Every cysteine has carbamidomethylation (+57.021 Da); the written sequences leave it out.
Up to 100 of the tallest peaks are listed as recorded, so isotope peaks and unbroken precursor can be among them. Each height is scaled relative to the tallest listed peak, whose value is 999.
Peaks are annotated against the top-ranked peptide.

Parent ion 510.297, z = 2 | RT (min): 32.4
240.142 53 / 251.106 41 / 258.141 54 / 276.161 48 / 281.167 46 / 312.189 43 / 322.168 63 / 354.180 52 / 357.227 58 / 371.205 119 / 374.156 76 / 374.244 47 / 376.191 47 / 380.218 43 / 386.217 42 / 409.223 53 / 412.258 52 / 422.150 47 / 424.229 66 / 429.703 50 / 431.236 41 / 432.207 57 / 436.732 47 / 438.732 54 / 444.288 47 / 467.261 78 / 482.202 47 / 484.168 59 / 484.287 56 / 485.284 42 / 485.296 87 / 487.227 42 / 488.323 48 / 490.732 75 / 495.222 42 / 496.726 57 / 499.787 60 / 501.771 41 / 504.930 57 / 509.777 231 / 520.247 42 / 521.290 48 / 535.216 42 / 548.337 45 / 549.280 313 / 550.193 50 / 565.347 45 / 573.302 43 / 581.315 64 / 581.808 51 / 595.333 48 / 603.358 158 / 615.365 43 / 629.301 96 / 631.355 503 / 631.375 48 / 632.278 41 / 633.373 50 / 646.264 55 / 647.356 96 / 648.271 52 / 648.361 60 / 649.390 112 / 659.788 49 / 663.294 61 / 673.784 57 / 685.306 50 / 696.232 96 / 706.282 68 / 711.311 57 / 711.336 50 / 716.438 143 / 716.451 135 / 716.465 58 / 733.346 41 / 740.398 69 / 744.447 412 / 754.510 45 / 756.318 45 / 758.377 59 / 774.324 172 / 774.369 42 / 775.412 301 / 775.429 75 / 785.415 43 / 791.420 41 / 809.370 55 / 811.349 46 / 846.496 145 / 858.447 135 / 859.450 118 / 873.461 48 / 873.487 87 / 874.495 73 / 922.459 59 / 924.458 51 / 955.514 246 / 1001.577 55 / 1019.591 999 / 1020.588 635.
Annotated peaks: y2-H2O (258.141), b3-NH3 (354.180), b3 (371.205), b4-NH3 (467.261), b4 (484.287), a5 (603.358), b5 (631.355), y5-H2O (631.375), y5 (649.390), a6 (716.451), b6 (744.447), b7 (873.487), b7 iso1 (874.495), p (1019.591), p iso1 (1020.588)
Candidate peptides: {"RVDIFIEK": 0.95}
Elemental formula: C47H78N12O13 | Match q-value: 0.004

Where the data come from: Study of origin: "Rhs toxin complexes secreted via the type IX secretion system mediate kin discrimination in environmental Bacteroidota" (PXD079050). This one is from Chryseobacterium nematophagum. Recorded for this sample: material: culture supernatant (secreted proteins); genotype: wild type; time: overnight culture; extract: TCA precipitation. Enzymatic digestion was performed using trypsin. Acquisition instrument: timsTOF HT.